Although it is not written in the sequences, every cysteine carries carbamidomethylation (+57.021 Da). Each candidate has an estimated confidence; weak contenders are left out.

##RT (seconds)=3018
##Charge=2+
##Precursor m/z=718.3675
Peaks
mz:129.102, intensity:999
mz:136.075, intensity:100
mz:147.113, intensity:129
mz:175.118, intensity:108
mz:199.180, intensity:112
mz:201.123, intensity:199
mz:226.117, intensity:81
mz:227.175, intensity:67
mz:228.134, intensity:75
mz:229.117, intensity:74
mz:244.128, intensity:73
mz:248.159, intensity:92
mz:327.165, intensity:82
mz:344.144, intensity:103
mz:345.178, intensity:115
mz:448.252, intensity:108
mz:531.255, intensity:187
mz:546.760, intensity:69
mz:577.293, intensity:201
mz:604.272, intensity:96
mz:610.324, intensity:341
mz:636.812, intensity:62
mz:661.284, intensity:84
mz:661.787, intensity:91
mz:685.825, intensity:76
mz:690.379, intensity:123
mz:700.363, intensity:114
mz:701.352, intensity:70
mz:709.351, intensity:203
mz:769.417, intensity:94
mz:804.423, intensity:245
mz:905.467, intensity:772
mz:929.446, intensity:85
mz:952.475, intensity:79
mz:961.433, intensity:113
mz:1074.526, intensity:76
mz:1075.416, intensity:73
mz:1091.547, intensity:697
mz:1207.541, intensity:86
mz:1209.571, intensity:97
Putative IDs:
  TDKWTNIESSVR - probable, 90%
Theoretical neutral mass: 1434.7103 Da; Matched intensity: 51%; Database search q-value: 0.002; Order not shown by the fragments: T1-D2, S9-V11
Assigned peaks: 175.118 y1 | 228.134 internal-NI | 244.128 internal-DK | 327.165 b3-18 | 345.178 b3 | 448.252 y4 | 531.255 b4 | 577.293 y5 | 610.324 y10^2+ | 690.379 y6 | 709.351 parent-18^2+ | 804.423 y7 | 905.467 y8 | 1074.526 y9-17 | 1091.547 y9

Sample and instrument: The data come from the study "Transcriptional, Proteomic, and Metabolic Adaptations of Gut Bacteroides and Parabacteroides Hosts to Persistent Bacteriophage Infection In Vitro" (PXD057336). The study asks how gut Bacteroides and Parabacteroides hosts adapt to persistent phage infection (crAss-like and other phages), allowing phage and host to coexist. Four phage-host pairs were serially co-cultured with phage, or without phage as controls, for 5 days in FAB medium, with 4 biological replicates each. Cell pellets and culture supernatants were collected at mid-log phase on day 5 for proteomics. Protease for the digest: trypsin. Tandem mass spectra were obtained on Orbitrap Exploris 480 by means of HCD fragmentation.